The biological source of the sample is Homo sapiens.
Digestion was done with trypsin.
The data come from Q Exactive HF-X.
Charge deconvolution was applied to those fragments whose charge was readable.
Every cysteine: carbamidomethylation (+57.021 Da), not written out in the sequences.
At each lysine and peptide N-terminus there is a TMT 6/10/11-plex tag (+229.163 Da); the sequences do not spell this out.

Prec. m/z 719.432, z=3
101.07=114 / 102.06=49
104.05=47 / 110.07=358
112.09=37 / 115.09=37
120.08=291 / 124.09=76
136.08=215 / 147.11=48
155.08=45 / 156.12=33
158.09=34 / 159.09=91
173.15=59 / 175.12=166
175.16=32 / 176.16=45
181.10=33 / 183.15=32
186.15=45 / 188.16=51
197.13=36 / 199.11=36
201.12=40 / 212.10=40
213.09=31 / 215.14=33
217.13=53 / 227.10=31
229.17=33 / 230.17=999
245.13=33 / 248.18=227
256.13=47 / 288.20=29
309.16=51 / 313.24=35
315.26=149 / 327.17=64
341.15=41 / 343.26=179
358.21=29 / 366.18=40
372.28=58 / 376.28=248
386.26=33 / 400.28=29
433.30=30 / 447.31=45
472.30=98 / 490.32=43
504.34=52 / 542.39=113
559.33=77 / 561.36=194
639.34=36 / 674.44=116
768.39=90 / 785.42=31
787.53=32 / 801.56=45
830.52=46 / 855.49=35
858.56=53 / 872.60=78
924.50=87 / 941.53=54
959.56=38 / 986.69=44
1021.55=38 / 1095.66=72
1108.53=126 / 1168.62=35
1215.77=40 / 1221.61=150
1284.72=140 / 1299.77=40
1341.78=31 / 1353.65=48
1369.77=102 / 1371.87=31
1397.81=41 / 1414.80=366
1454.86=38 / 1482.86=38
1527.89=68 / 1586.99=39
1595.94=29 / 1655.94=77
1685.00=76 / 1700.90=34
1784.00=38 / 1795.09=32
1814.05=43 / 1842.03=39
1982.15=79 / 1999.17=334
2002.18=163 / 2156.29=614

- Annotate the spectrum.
  376.28 -> y1, 447.31 -> y2, 504.34 -> y3, 561.36 -> y4, 674.44 -> y5, 787.53 -> y6, 858.56 -> y7, 1215.77 -> y10, 1371.87 -> y11, 1685.00 -> y14, 1814.05 -> y15, 343.26 -> b1, 472.30 -> b2, 559.33 -> b3, 785.42 -> b5, 941.53 -> b6, 1369.77 -> b10, 1482.86 -> b11, 1595.94 -> b12, 855.49 -> b14(2+), 924.50 -> b6-17, 1021.55 -> b7-17, 1168.62 -> b8-17, 315.26 -> a1, 1341.78 -> a10, 1454.86 -> a11, 2156.29 -> p, 358.21 -> internal PFL, 102.06 -> imm. E, 112.09 -> imm. R-17, 120.08 -> imm. F, 230.17 -> intact tag

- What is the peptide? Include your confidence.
  * LESPERPFLAILGGAK (0.99)

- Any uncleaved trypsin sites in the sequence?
  No missed cleavages.